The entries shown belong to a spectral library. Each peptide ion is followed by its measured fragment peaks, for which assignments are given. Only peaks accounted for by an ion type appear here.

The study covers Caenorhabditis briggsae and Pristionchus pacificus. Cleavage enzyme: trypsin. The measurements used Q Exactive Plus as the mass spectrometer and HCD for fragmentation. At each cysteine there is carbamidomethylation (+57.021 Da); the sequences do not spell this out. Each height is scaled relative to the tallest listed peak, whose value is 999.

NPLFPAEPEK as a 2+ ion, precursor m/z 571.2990
84.045	49	imm E-H2O
84.081	86	imm K-NH3
86.097	596	imm L/I
87.056	41	a1
102.056	36	imm E
120.081	333	imm F
129.103	154	y1-H2O
130.086	57	y1-NH3
147.113	180	y1
169.097	26	internal-PA
183.149	116	internal-PL-CO
184.108	126	a2
195.077	85	b2-NH3
211.144	159	internal-PL
212.103	365	b2
227.102	44	internal-EP
233.165	72	internal-LF-CO
258.144	20	y2-H2O
261.160	33	internal-LF
297.192	57	a3
298.140	45	internal-PAE
307.175	107	b3-H2O
308.160	314	b3-NH3
325.187	489	b3
335.674	114	y6(2+)
355.199	33	y3-H2O
358.211	52	internal-PLF
373.208	434	y3
409.208	45	y7(2+)
444.258	41	a4
445.208	47	internal-FPAE
455.233	87	b4-NH3
472.260	105	b4
484.238	42	y4-H2O
502.250	42	y4
514.278	149	y9(2+)
524.233	36	internal-PAEPE
555.284	30	y5-H2O
562.294	77	prec-H2O(2+)
573.285	38	y5
652.328	22	y6-H2O
670.341	999	y6
817.410	572	y7
930.490	150	y8
1027.543	20	y9
Reliability: 99%

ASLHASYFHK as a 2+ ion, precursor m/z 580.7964
84.082	279	imm K-NH3
86.097	650	imm L/I
101.108	50	imm K
110.072	999	imm H
120.080	46	imm F
129.102	307	y1-H2O
130.086	131	y1-NH3
131.082	63	a2
136.076	174	imm Y
147.113	334	y1
159.076	105	b2
209.104	53	internal-HA
244.165	49	a3
251.151	67	internal-LH
254.150	125	b3-H2O
266.161	99	y2-H2O
284.172	216	y2
338.182	172	internal-SLH
381.226	158	a4
409.220	245	b4
431.243	77	y3
436.215	147	y7-H2O(2+)
445.219	446	y7(2+)
480.255	115	b5
501.761	151	y8(2+)
507.743	102	b9(2+)
545.279	95	y9(2+)
567.288	53	b6
571.794	360	prec-H2O(2+)
681.333	165	y5
712.346	44	b7-H2O
730.345	53	b7
734.357	110	y6-H2O
752.376	346	y6
849.426	62	a8
871.431	49	y7-H2O
877.421	132	b8
889.425	170	y7
Reliability: 99%

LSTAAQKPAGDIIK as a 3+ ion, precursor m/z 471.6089
101.071	186	imm Q
129.103	773	y1-H2O
130.086	255	y1-NH3
147.113	602	y1
173.129	558	a2
183.113	112	b2-H2O
187.144	393	y3(2+)
201.124	400	b2
260.198	125	y2
284.161	108	b3-H2O
331.162	77	internal-STAA
357.214	131	y7(2+)
373.280	134	y3
520.809	255	y10(2+)
556.328	316	y11(2+)
567.312	68	internal-PAGDII
606.852	673	y12(2+)
616.373	155	y6
641.364	127	y13-H2O(2+)
650.370	999	y13(2+)
713.420	681	y7
841.509	158	y8
Reliability: 99%